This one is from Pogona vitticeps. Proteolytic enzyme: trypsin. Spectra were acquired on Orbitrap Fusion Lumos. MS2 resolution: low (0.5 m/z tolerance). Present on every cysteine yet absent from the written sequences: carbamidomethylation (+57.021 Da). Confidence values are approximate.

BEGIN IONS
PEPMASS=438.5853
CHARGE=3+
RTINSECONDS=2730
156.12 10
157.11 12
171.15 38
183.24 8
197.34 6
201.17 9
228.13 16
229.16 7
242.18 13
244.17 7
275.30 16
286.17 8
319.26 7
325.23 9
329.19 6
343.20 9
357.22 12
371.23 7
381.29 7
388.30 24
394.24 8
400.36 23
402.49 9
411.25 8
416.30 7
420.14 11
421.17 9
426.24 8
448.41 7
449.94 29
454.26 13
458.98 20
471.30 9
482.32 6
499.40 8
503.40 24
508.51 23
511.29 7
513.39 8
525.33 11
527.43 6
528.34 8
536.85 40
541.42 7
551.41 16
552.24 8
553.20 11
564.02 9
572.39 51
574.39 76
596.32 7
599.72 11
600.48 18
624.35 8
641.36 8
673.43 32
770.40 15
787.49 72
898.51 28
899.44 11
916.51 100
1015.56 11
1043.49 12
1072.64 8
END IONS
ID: GLAGVENVADLKK (confident)
Mass error: -0.8 ppm
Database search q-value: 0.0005
Protein: Alpha-1,4 glucan phosphorylase (PYGM, A0A6J0UG01)
Location: 18-30
Observed mass: 1312.734 Da
Stretches of unproven order: G1-L2
Assignments: 275.30 (y2); 388.30 (y3); 503.40 (y4); 574.39 (y5); 673.43 (y6); 787.49 (y7); 394.24 (y7(2+)); 916.51 (y8); 458.98 (y8(2+)); 1015.56 (y9); 508.51 (y9(2+)); 1072.64 (y10); 536.85 (y10(2+)); 572.39 (y11(2+)); 171.15 (b2); 242.18 (b3); 527.43 (b6); 641.36 (b7); 449.94 (y8-H2O(2+)); 624.35 (b7-NH3); 511.29 (b11-H2O(2+)); 898.51 (y8-H2O or a10)